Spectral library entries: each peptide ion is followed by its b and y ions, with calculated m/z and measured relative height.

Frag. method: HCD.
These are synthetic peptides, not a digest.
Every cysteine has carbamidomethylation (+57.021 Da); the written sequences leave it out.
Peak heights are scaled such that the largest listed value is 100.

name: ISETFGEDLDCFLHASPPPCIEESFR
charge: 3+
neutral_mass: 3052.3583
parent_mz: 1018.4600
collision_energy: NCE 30
mass_to_charge: [175.1190,201.1234,322.1874,330.1660,409.2194,431.2137,519.2397,567.7661,616.2924,667.3046,763.8564,764.3461,973.9480,1031.4615,1037.4720,1088.0035,1134.5248,1145.5170,1210.0383,1231.5776,1238.5491,1312.0833,1318.6096,1362.6071,1389.6467,1526.7057]
height: [5,19,3,3,10,8,4,25,31,5,5,10,9,4,18,9,28,12,9,100,38,15,43,5,21,12]
annotation: ["y1","b2","y2","b3","y3","b4","y8++","y9++","y10++","y5","y13++","b7","y16++","y17++","y8","y18++","y9","y19++","y20++","y10","y21++","y22++","y11","y23++","y12","y13"]

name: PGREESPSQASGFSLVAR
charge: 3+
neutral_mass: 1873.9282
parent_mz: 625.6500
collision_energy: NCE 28
mass_to_charge: [155.0815,175.1190,246.1561,285.1375,311.1826,328.6536,345.2245,346.7081,377.1799,418.7349,420.6960,440.2252,458.3085,484.7253,518.2827,520.2438,545.3406,563.7598,569.2678,592.2706,610.3251,656.2998,665.8047,692.4090,709.3207,749.4304,815.3970,836.4625,840.3846,907.4996,968.4432,1035.5582,1039.4803,1122.5902,1126.5123,1183.5338]
height: [1,5,8,1,2,6,12,3,13,2,17,2,14,58,1,48,47,18,11,9,9,30,6,26,4,67,1,100,22,57,16,8,9,5,1,4]
annotation: ["b2","y1","y2","b5++","b3","b6++","y3","y6++","b7++","y8++","b8++","b4","y4","b9++","y10++","b10++","y5","b11++","b5","b12++","y12++","b6","b13++","y6","b14++","y7","b16++","y8","b8","y9","b9","y10","b10","y11","b11","b12"]

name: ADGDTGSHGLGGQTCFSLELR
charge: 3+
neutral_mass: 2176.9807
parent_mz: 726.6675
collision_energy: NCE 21
mass_to_charge: [175.1190,187.0713,244.0928,288.2030,359.1198,382.7187,417.2456,460.1674,462.7340,484.7070,513.2579,530.3297,577.2471,617.3617,627.7709,634.3086,707.7863,719.3614,764.4301,781.3204,787.8908,824.8364,831.4069,859.9176,910.4414,911.3854,924.4608,945.8998,967.9549,996.4656,1025.5084,1053.9791,1153.4868,1210.5885,1254.5345,1267.6100]
height: [19,47,10,30,21,5,26,11,24,6,45,29,44,89,51,25,31,6,100,22,5,8,8,37,43,37,70,9,15,64,49,19,21,4,13,5]
annotation: ["y1","b2","b3","y2","b4","y6++","y3","b5","y7++","b11++","y8++","y4","b13++","y5","b14++","y11++","b15++","y13++","y6","b16++","y14++","b17++","y15++","y16++","y17++","b10","y7","b19++","y18++","y19++","y8","y20++","b13","y10","b14","y11"]